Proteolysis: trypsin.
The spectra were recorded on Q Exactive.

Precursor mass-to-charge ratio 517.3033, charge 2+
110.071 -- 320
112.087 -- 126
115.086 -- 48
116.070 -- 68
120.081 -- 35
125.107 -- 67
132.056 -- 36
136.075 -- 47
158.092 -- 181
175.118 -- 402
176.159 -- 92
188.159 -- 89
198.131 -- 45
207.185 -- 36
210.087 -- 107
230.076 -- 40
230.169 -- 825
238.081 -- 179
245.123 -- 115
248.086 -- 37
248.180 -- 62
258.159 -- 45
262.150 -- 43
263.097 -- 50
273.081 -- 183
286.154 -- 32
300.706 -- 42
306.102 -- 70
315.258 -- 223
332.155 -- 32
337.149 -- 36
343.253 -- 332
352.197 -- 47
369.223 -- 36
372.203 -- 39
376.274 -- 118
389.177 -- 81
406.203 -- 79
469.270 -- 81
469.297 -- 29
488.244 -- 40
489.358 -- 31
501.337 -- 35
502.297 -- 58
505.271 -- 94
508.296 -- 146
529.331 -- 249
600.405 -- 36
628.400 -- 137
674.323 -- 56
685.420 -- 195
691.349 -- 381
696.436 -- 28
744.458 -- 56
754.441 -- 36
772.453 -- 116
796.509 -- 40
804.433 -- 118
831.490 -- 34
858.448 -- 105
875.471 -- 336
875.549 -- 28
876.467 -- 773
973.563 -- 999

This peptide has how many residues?
The peptide has 7 residues.

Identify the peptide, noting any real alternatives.
1. (tmt)-IWVGSSR [99%]

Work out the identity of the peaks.
imm(R-NH3) at 112.087 | y1-NH3 at 158.092 | y1 at 175.118 | cleaved tag at 230.169 | y2-NH3 at 245.123 | y2 at 262.150 | a1 at 315.258 | y3-NH3 at 332.155 | b1 at 343.253 | y4-NH3 at 389.177 | y4 at 406.203 | y5-NH3 at 488.244 | a2 at 501.337 | y5 at 505.271 | prec-H2O^2+ at 508.296 | b2 at 529.331 | a3 at 600.405 | b3 at 628.400 | y6-NH3 at 674.323 | b4 at 685.420 | y6 at 691.349 | a5 at 744.458 | b5-H2O at 754.441 | b5 at 772.453

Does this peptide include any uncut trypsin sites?
It has none.

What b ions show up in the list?
b1, b2, b3, b4 and b5.